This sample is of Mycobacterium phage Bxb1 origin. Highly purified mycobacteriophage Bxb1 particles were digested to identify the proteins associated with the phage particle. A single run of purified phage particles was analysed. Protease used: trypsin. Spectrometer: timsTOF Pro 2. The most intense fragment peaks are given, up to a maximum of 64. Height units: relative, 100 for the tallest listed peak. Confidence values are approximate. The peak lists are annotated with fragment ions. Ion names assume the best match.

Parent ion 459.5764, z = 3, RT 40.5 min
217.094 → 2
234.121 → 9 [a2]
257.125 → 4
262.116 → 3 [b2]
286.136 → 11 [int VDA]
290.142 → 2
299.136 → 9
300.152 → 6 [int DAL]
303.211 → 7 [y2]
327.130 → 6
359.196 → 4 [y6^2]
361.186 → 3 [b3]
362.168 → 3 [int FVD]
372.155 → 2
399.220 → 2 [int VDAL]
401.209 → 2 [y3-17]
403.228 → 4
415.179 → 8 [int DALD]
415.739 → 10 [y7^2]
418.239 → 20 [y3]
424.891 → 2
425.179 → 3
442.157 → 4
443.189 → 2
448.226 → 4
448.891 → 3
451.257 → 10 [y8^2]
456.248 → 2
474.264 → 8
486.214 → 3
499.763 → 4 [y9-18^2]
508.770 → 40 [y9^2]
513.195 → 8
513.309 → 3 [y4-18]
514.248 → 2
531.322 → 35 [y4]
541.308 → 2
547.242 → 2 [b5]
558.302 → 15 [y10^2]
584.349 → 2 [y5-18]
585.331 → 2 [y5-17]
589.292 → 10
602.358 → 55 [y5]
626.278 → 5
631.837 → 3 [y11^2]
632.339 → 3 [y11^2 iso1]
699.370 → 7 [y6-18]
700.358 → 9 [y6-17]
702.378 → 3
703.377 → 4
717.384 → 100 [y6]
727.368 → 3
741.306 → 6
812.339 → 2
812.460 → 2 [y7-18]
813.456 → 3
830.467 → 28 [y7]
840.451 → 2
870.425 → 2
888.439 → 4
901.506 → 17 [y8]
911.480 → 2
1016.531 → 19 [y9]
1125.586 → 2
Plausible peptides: {"NFVDALDALDRK": 0.99}
Theoretical neutral mass: 1375.7096 Da
Precursor mass error: -1.6 ppm
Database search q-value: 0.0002
Source protein: Portal protein (11, Q9B0B0)
Taxon: Mycobacterium phage
Neutral mass: 1375.707 Da
Order not shown by the fragments: R11-K12